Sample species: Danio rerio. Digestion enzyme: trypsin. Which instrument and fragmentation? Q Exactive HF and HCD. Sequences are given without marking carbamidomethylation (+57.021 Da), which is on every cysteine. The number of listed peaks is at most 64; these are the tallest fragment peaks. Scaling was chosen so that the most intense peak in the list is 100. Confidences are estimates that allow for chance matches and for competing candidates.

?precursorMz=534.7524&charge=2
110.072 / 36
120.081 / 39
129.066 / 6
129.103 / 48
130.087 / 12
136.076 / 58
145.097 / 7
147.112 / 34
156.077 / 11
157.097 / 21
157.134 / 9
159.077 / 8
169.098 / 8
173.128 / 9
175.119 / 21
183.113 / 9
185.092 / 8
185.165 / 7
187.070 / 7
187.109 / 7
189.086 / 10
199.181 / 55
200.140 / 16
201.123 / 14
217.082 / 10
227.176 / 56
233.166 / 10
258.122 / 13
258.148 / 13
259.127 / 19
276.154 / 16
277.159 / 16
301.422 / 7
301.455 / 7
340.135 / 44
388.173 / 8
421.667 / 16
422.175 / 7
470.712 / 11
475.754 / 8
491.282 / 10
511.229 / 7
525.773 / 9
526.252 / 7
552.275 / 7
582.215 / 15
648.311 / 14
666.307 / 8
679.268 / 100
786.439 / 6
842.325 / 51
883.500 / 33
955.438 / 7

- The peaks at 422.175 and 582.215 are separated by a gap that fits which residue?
  A residue mass of 160.031, that of cysteine (C) with carbamidomethylation, matches the observed gap of 160.040.

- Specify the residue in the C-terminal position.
  Arginine, written R.

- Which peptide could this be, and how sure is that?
  1) ILYPCSCR (prob. 98%)

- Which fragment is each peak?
  136.076: imm Y, 175.119: y1, 199.181: a2, 227.176: b2, 340.135: y5^2, 421.667: y6^2, 422.175: y3, 582.215: y4, 679.268: y5, 842.325: y6

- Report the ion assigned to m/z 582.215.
  What appears at m/z 582.215 is y4, namely the last 4 residues (CSCR), charge 1+.

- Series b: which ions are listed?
  b2.

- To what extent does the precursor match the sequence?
  A theoretical m/z of 534.7519 puts the error at +1.0 ppm.